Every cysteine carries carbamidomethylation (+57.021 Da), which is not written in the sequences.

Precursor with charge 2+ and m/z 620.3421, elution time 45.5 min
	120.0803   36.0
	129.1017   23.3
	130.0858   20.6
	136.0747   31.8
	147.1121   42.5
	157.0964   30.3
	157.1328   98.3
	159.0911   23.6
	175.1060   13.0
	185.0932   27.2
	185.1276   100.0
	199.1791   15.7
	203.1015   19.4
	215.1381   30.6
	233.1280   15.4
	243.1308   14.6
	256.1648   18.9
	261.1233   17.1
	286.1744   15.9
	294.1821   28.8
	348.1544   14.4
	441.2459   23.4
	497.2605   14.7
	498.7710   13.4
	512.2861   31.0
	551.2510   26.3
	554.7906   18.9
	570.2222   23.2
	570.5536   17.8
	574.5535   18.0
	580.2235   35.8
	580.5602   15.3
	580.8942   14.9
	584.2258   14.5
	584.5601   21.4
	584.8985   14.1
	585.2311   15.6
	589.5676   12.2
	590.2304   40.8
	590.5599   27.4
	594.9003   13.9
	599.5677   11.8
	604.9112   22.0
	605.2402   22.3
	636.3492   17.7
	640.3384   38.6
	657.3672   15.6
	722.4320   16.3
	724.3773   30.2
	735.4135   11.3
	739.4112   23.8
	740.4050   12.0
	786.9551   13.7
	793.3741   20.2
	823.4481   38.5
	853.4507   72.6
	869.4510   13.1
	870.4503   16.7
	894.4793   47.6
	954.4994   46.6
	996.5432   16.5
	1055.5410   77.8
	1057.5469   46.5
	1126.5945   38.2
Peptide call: LATTNVQAFFK (99%)
PTMs: none | Formula: C58H90N14O16 | Precursor mass error: +3.0 ppm | Share of listed intensity explained: 46% | Cleavages seen: 10 of 10 | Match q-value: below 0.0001 | Protein: Methylosome subunit pICln (icln-1, G5EG22) | Residues: 15-25 | Protein's organism: Caenorhabditis elegans | Stretches of unproven order: none
Matched peaks:
| m/z | ion |
|---|---|
| 120.0803 | F immonium |
| 129.1017 | y1-H2O |
| 130.0858 | y1-NH3 |
| 147.1121 | y1 |
| 157.1328 | a2 |
| 175.1060 | int(TT-CO) |
| 185.0932 | int(TT-H2O) |
| 185.1276 | b2 |
| 203.1015 | int(TT) |
| 286.1744 | b3 |
| 294.1821 | y2 |
| 441.2459 | y3 |
| 512.2861 | y4 |
| 554.7906 | y10-H2O²⁺ |
| 640.3384 | y5 |
| 739.4112 | y6 |
| 853.4507 | y7 |
| 954.4994 | y8 |
| 1055.5410 | y9 |
| 1126.5945 | y10 |

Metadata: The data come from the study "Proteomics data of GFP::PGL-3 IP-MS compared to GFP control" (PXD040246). The sample material stems from Caenorhabditis elegans. Conditions of this sample: material: embryos; treatment: heat stress (26 °C); extract: GFP-Trap immunoprecipitation. Enzymatic digestion was performed using trypsin. Mass spectrometer Orbitrap Exploris 480, fragmentation HCD.